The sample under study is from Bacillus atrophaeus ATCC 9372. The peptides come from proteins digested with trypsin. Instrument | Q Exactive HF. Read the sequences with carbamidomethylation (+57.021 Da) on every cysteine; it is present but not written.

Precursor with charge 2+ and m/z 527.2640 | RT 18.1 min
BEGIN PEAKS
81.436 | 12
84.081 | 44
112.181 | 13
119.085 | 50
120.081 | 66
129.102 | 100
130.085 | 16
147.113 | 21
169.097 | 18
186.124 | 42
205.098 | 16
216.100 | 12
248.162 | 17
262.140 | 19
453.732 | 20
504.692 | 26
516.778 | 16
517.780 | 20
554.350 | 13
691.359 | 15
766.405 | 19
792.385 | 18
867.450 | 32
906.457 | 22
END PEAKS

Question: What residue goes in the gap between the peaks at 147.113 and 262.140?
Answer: The distance between the peaks is 115.027, which fits the residue mass of aspartate (D), 115.027.

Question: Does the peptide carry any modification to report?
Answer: Negative.

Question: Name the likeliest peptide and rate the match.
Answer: FGGTSVKDDK [high]

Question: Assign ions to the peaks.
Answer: 147.113 [y1 +K] | 262.140 [y2 +D] | 691.359 [y6] | 906.457 [y9 +GGT] | 453.732 [y9 2+] | 205.098 [b2 +FG] | 792.385 [b8] | 129.102 [y1-H2O] | 130.085 [y1-NH3] | 216.100 [int GGT] | 84.081 [K-NH3 immonium] | 120.081 [F immonium]

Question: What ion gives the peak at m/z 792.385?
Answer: mz=792.385; ion=b8; description=the first 8 residues (FGGTSVKD), charge 1+

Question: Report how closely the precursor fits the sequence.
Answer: The error is -0.4 ppm relative to the theoretical m/z of 527.2642.

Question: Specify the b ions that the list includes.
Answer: b2 and b8.